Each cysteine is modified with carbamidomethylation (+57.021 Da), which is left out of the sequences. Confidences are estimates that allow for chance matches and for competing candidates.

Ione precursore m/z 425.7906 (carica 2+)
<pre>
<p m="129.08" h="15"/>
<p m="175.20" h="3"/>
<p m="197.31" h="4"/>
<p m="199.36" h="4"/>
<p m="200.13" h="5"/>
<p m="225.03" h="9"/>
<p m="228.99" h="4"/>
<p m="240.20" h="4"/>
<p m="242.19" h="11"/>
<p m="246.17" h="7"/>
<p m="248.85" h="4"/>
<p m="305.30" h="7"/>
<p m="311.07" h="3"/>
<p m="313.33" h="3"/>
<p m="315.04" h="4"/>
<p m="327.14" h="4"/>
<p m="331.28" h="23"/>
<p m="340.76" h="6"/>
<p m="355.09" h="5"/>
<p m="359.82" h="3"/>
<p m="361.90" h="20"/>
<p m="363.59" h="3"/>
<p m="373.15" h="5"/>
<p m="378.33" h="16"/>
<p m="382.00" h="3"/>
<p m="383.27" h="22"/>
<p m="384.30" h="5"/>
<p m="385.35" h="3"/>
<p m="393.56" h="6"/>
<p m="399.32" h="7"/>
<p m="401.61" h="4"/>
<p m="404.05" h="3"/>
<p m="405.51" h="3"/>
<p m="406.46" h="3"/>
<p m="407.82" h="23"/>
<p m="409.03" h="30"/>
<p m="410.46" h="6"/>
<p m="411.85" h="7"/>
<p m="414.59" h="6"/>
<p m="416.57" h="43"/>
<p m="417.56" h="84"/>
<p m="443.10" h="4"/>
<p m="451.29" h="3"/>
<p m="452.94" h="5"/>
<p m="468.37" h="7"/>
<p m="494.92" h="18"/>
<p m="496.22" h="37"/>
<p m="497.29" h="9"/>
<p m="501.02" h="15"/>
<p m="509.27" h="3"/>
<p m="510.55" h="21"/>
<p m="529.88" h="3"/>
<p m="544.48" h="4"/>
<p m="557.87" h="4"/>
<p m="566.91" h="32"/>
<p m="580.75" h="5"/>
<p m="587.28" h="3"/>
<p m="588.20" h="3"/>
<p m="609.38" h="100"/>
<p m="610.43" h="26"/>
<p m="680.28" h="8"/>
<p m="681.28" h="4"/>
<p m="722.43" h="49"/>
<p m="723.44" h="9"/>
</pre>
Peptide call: KIILHAR 99%
Modified residues: none
Chemical formula: C39H71N13O8
Theoretical neutral mass: 849.5549 Da
Error: +13.8 ppm
Share of listed intensity explained: 45%
Bonds covered: 6 of 6
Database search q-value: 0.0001
Stretches of unproven order: none
Explained peaks:
<pre>
<p m="129.08" h="15"/> "unassigned"
<p m="175.20" h="3"/> "y1"
<p m="197.31" h="4"/> "unassigned"
<p m="199.36" h="4"/> "unassigned"
<p m="200.13" h="5"/> "unassigned"
<p m="225.03" h="9"/> "b2-NH3"
<p m="228.99" h="4"/> "unassigned"
<p m="240.20" h="4"/> "unassigned"
<p m="242.19" h="11"/> "b2"
<p m="246.17" h="7"/> "y2"
<p m="248.85" h="4"/> "unassigned"
<p m="305.30" h="7"/> "unassigned"
<p m="311.07" h="3"/> "unassigned"
<p m="313.33" h="3"/> "unassigned"
<p m="315.04" h="4"/> "unassigned"
<p m="327.14" h="4"/> "unassigned"
<p m="331.28" h="23"/> "unassigned"
<p m="340.76" h="6"/> "unassigned"
<p m="355.09" h="5"/> "unassigned"
<p m="359.82" h="3"/> "unassigned"
<p m="361.90" h="20"/> "y6(2+)"
<p m="363.59" h="3"/> "unassigned"
<p m="373.15" h="5"/> "unassigned"
<p m="378.33" h="16"/> "unassigned"
<p m="382.00" h="3"/> "unassigned"
<p m="383.27" h="22"/> "y3"
<p m="384.30" h="5"/> "y3 isotope"
<p m="385.35" h="3"/> "unassigned"
<p m="393.56" h="6"/> "unassigned"
<p m="399.32" h="7"/> "unassigned"
<p m="401.61" h="4"/> "unassigned"
<p m="404.05" h="3"/> "unassigned"
<p m="405.51" h="3"/> "unassigned"
<p m="406.46" h="3"/> "unassigned"
<p m="407.82" h="23"/> "unassigned"
<p m="409.03" h="30"/> "unassigned"
<p m="410.46" h="6"/> "unassigned"
<p m="411.85" h="7"/> "unassigned"
<p m="414.59" h="6"/> "unassigned"
<p m="416.57" h="43"/> "precursor-H2O(2+)"
<p m="417.56" h="84"/> "unassigned"
<p m="443.10" h="4"/> "unassigned"
<p m="451.29" h="3"/> "b4-NH3"
<p m="452.94" h="5"/> "unassigned"
<p m="468.37" h="7"/> "b4"
<p m="494.92" h="18"/> "unassigned"
<p m="496.22" h="37"/> "y4"
<p m="497.29" h="9"/> "y4 isotope"
<p m="501.02" h="15"/> "unassigned"
<p m="509.27" h="3"/> "unassigned"
<p m="510.55" h="21"/> "unassigned"
<p m="529.88" h="3"/> "unassigned"
<p m="544.48" h="4"/> "unassigned"
<p m="557.87" h="4"/> "unassigned"
<p m="566.91" h="32"/> "unassigned"
<p m="580.75" h="5"/> "unassigned"
<p m="587.28" h="3"/> "unassigned"
<p m="588.20" h="3"/> "unassigned"
<p m="609.38" h="100"/> "y5"
<p m="610.43" h="26"/> "y5 isotope"
<p m="680.28" h="8"/> "unassigned"
<p m="681.28" h="4"/> "unassigned"
<p m="722.43" h="49"/> "y6"
<p m="723.44" h="9"/> "y6 isotope"
</pre>

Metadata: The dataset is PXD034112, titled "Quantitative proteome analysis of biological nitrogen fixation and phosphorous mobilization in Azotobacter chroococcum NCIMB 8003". Recorded for this sample: organism: Azotobacter chroococcum; strain: NCIMB 8003; material: cells. Cleavage enzyme: trypsin. Instrument: Orbitrap Fusion; fragmentation: CID. Expect fragment mass errors of up to 0.5 m/z.